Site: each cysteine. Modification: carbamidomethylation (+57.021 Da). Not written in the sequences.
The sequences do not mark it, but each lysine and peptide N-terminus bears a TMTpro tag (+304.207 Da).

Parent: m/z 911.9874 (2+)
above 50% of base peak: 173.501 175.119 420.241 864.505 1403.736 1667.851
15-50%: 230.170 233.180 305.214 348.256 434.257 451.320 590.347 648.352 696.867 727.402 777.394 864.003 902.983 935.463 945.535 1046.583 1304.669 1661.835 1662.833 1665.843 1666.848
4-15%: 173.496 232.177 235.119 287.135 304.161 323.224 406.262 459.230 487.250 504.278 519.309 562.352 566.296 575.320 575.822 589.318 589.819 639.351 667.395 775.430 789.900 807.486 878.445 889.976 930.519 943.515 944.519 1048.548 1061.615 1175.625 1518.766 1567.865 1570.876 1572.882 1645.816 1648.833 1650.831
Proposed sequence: DVEETGITVASLER
Posterior probability: 0.99
PTMs: only the fixed ones; Elemental formula: C71[13C]7H132N18[15N]2O29; Calculated monoisotopic mass: 1821.9645 Da; Bonds covered: 11 of 13; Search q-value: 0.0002; Protein match: Zinc finger CCCH domain-containing protein 15 (Zc3h15, Q6U6G5); Protein positions: 341-354; Neutral mass: 1821.960 Da; Order not fixed by the main ion series: T8-V9, S11-L12
Peak labels:
y1 175.119
y2 304.161
y4 504.278
y5 575.320
y7 775.430
y9 945.535
y10 1046.583
y11 1175.625
y12 1304.669
y13 1403.736
b1 420.241
b2 519.309
b3 648.352
b4 777.394
b5 878.445
b6 935.463
b7 1048.548
y2-17 287.135
y4-17 487.250
parent-18^2 902.983
cleaved tag 305.214

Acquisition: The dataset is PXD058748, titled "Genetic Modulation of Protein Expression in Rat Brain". organism=Rattus norvegicus. Sample details: material: whole brain. For digestion, trypsin was used. These are HCD spectra acquired on Orbitrap Fusion.